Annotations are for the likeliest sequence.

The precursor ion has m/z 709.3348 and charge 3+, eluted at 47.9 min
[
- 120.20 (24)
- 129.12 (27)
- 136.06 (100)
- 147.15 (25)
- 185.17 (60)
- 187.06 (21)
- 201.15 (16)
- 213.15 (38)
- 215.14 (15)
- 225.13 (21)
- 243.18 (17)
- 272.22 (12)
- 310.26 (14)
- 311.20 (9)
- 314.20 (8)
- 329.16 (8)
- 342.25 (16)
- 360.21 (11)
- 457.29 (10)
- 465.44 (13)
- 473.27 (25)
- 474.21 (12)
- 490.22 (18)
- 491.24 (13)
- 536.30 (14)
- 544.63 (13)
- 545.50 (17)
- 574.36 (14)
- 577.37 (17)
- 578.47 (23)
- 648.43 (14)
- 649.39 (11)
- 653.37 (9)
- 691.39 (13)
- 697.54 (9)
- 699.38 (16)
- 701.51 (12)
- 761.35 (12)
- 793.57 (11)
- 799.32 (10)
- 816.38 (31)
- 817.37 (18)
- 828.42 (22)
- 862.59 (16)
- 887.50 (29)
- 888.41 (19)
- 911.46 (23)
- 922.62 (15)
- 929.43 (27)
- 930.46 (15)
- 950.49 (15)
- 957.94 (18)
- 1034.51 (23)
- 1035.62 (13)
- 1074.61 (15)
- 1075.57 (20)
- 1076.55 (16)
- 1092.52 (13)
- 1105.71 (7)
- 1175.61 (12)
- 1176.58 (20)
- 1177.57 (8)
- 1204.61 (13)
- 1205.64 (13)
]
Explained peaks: [(120.20, "immonium F"), (129.12, "y1-H2O"), (136.06, "immonium Y"), (147.15, "y1"), (185.17, "a2"), (213.15, "b2"), (310.26, "y2"), (465.44, "b8(2+)"), (473.27, "y3"), (536.30, "b5"), (574.36, "y4"), (699.38, "b6"), (816.38, "y6"), (817.37, "y6 iso1"), (828.42, "b7"), (887.50, "y7"), (888.41, "y7 iso1"), (911.46, "b8-H2O"), (929.43, "b8"), (930.46, "b8 iso1"), (1034.51, "y8"), (1035.62, "y8 iso1"), (1092.52, "b9")]
Proposed sequence: LVDHAYETYFANQTYYK [0.99]
PTMs: none
Molecular formula: C100H136N22O30
Theoretical neutral mass: 2124.9793 Da
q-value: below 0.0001
From protein: ATP-binding cassette sub-family D member 2 (Abcd2, Q61285)
Location: 179-195
Stretches of unproven order: L1-V2, D3-A5, N12-Q13

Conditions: This one is from Mus musculus. Recorded for this sample: strain: Swiss; material: brain synaptic membrane fraction; time: postnatal day 15; extract: immunoprecipitation, on-bead tryptic digest. Proteins were proteolysed with trypsin. The measurements used Orbitrap Fusion Lumos as the mass spectrometer and HCD for fragmentation. Fragment tolerance: 0.5 m/z.